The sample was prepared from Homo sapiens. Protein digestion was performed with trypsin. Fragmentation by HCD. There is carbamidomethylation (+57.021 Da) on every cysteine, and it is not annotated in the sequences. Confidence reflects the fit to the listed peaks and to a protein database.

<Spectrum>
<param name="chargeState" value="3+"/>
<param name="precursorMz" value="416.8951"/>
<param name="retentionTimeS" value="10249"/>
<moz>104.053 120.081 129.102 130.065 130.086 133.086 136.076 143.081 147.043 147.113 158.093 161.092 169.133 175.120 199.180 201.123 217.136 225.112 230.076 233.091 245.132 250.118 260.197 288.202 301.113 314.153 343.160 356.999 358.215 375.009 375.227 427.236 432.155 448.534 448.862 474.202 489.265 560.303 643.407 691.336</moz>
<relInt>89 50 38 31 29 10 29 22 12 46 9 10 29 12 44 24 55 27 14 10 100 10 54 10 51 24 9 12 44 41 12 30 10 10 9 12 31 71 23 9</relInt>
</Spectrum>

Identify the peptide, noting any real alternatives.
LMLISMANDLK
P(correct): 0.99
Lower-ranked matches: none close

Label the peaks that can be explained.
104.053 = imm M | 129.102 = y1-H2O+ | 130.086 = y1-NH3+ | 147.113 = y1+ | 201.123 = int. IS | 217.136 = a2+ | 230.076 = int. ND | 245.132 = b2+ | 260.197 = y2+ | 301.113 = int. AND | 343.160 = int. NDL | 358.215 = b3+ | 375.227 = y3+ | 432.155 = int. MAND | 489.265 = y4+ | 560.303 = y5+ | 691.336 = y6+

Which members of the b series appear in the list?
b2 and b3.

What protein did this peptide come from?
Dehydrogenase/reductase SDR family member 7 (DHRS7, Q9Y394), residues 272 to 282.